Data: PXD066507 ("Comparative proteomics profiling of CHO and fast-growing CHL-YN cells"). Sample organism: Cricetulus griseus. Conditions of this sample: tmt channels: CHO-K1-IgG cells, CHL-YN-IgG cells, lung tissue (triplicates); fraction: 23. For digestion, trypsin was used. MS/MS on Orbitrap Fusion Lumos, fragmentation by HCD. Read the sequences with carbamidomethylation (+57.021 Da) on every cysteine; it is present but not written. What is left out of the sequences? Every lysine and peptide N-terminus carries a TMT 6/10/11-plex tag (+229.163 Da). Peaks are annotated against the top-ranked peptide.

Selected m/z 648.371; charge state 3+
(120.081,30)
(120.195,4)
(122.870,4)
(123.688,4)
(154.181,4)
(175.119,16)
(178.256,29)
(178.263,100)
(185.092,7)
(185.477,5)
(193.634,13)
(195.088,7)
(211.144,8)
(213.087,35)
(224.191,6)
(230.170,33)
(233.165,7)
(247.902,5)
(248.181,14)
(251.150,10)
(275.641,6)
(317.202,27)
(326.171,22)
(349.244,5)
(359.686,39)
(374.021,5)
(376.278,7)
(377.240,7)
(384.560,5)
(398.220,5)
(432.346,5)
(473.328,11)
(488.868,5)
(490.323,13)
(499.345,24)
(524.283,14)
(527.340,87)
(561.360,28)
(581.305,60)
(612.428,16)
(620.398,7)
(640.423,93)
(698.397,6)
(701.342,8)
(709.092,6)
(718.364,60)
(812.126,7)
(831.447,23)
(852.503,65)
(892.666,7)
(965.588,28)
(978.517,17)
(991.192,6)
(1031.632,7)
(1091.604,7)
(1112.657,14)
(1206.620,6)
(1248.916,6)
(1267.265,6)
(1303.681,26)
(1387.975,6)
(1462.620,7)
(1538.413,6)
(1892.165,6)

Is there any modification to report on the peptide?
Modifications to report: none.

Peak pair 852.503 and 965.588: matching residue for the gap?
Gap 113.085: leucine or isoleucine (L/I), residue mass 113.084.

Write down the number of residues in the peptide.
Length: 15 residues.

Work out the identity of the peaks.
y1 +R at 175.119; y4 +FTT at 524.283; y5 +G at 581.305; y6 +H at 718.364; y6++ at 359.686; y7 +I at 831.447; y8 +F at 978.517; y9 +L at 1091.604; y10 +D at 1206.620; y11 +P at 1303.681; b1 +S at 317.202; b3 +PL at 527.340; b4 +I at 640.423; b6 +PD at 852.503; b7 +L at 965.588; b8 +F at 1112.657; y6-NH3 at 701.342; a3 at 499.345; a4 at 612.428; int PD-CO at 185.092; int HG at 195.088; int PL at 211.144; int PD at 213.087; int IH at 251.150; int IPD at 326.171; int FIH at 398.220; immonium F at 120.081; whole tag at 230.170

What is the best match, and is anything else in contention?
SPLIPDLFIHGFTTR 0.99